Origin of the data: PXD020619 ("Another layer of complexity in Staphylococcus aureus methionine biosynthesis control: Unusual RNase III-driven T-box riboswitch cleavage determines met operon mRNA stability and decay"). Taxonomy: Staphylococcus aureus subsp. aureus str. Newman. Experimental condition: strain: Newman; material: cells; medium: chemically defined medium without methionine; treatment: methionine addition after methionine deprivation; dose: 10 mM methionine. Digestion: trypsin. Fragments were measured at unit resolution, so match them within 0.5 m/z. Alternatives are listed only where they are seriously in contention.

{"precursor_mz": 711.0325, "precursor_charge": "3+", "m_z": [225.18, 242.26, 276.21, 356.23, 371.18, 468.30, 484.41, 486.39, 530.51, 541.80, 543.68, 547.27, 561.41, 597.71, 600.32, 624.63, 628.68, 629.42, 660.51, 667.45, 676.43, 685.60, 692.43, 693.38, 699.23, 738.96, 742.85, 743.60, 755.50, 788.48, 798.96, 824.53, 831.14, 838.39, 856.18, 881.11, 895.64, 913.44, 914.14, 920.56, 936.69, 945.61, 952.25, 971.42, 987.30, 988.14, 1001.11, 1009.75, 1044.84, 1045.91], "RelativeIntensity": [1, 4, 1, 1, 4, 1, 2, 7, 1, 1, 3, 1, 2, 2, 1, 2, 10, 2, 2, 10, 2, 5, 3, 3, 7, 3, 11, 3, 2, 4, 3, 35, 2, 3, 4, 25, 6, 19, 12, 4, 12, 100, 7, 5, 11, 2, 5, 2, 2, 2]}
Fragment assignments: 242.26 (b2), 371.18 (b3), 484.41 (b4), 486.39 (y8²⁺), 543.68 (y9²⁺), 628.68 (y11²⁺), 667.45 (y17-H2O³⁺), 676.43 (y12-H2O²⁺), 685.60 (y12²⁺), 742.85 (y13²⁺), 824.53 (y14²⁺), 881.11 (y15²⁺), 936.69 (y16-H2O²⁺), 945.61 (y16²⁺), 971.42 (y8)
Match: LQELYDLGIDPFGSK(+8.01)FDR(+10.01) (prob. 0.99)
Modifications: a heavy SILAC label on K15 and a heavy SILAC label on R18
Monoisotopic mass: 2130.0752 Da
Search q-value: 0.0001
Order taken from the database: L1-Q2, G8-I9, P11-R18